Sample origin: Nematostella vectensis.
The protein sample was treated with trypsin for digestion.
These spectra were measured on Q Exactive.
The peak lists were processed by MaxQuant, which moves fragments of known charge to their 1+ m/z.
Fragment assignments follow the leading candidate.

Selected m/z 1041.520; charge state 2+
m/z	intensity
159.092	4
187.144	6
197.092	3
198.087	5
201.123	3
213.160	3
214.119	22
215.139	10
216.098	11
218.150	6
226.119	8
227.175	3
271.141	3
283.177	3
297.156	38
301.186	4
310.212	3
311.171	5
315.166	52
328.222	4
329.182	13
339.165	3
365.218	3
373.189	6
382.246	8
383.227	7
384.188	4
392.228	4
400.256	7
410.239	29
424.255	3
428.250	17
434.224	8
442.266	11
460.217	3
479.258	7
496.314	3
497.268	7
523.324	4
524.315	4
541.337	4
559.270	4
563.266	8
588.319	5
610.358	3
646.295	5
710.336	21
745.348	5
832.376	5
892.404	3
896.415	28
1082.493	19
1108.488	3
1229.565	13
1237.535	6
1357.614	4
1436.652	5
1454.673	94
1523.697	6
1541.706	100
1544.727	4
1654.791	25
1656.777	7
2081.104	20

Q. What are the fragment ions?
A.
- 1541.706: y12
- 1454.673: y11
- 315.166: b3
- 297.156: b3-H2O
- 410.239: b4-H2O
- 896.415: y7
- 1654.791: y13
- 214.119: b2
- 710.336: y6
- 1082.493: y8
- 428.250: b4
- 1229.565: y9
- 329.182: int. NTL
- 442.266: int. NTLI
- 216.098: int. NT
- 215.139: int. TL
- 563.266: y5
- 434.224: y4
- 226.119: int. PQ
- 400.256: a4
- 187.144: int. TL-CO
- 373.189: int. PQF
- 218.150: y2
- 1523.697: y12-H2O
- 311.171: int. NTL-H2O
- 745.348: int. PQFWW
- 1436.652: y11-H2O
- 198.087: int. NT-H2O
- 541.337: b5
- 523.324: b5-H2O
- 159.092: imm(W)
- 328.222: int. TLI
- 559.270: int. PQFW
- 1357.614: y10
- 460.217: int. SPQF
- 310.212: int. TLI-H2O
- 197.092: b2-NH3
- 227.175: int. LI
- 201.123: y2-NH3
- 610.358: b6-H2O

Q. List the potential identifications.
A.
1) VNTLISPQFWWFETDAK (prob. 99%)

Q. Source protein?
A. Autophagy-related protein 27 (NEMVEDRAFT_v1g246640, A7SPR6), residues 30 to 46.

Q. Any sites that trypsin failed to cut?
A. None present.

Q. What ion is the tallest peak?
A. The signal at m/z 1541.706 corresponds to y12, namely the last 12 residues (SPQFWWFETDAK), charge 1+.

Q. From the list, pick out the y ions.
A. y2, y4, y5, y6, y7, y8, y9, y10, y11, y12 and y13.